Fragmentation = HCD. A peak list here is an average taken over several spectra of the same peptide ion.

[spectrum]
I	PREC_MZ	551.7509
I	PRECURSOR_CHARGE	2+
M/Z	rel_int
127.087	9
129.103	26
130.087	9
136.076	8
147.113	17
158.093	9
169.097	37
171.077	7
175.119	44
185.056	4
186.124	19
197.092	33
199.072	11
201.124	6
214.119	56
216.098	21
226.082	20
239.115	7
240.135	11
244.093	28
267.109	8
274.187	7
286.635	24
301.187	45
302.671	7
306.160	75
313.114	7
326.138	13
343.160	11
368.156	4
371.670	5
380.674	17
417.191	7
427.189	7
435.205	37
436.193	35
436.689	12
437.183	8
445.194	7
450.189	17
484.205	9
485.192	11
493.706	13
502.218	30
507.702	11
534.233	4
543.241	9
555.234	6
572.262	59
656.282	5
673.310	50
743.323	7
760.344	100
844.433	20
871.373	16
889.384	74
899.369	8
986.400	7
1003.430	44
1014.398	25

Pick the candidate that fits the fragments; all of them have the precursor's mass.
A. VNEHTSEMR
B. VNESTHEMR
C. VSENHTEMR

B. The matched b and y ions number 11 for A, 14 for B and 6 for C.

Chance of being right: 0.99
Fragment annotation:
175.119: y1
306.160: y2
435.205: y3
572.262: y4
286.635: y4^2
673.310: y5
760.344: y6
380.674: y6^2
889.384: y7
445.194: y7^2
1003.430: y8
502.218: y8^2
214.119: b2
343.160: b3
158.093: y1-NH3
417.191: y3-H2O
555.234: y4-NH3
656.282: y5-NH3
371.670: y6-H2O^2
871.373: y7-H2O
436.193: y7-H2O^2
986.400: y8-NH3
493.706: y8-NH3^2
197.092: b2-NH3
326.138: b3-NH3
186.124: a2
543.241: parent-NH3^2
216.098: NE-CO internal
226.082: NE-H2O internal
239.115: TH internal
244.093: NE internal
267.109: HE internal
368.156: THE internal
436.689: y7-H2O^2 13C